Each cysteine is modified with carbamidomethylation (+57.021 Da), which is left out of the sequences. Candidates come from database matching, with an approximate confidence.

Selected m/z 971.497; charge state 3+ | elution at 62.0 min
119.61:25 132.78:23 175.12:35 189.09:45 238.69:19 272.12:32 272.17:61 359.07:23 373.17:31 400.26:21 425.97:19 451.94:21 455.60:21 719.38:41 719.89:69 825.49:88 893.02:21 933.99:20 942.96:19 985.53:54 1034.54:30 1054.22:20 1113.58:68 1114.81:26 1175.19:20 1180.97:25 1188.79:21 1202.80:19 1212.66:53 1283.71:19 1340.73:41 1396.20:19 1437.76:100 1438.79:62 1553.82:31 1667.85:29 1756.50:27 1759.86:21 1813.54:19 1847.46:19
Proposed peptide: TSTTN[+0.9840]GGILTVSIDNPGAVQCPVTQKPR
Certainty: 0.75
Other candidates: TSTTNGGILTVSIDN[+0.9840]PGAVQCPVTQKPR (0.10)
Same sequence; the site is what is uncertain.
Protein: UAP56-interacting factor (FYTTD1, Q96QD9); Protein positions: 222-249; Taxon: Homo sapiens; Neutral mass: 2911.469 Da
Peak labels for the first candidate:
- 175.12: y1
- 189.09: b2
- 272.12: b3-H2O
- 272.17: y2
- 373.17: b4-H2O
- 400.26: y3
- 719.38: y13^2
- 719.89: y13^2 isotope
- 825.49: y7
- 933.99: y17^2
- 985.53: y8
- 1113.58: y9
- 1212.66: y10
- 1283.71: y11
- 1340.73: y12
- 1437.76: y13

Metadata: The sample analysed here came from Homo sapiens. Experimental condition: clinical group: histologically normal; time: adult; material: CD8+ T cells; extract: SDS-PAGE gel protein fractionation; method: gel fractionation, LTQ Orbitrap Elite; fraction: 17. The protease here was trypsin. The fragments were produced by HCD.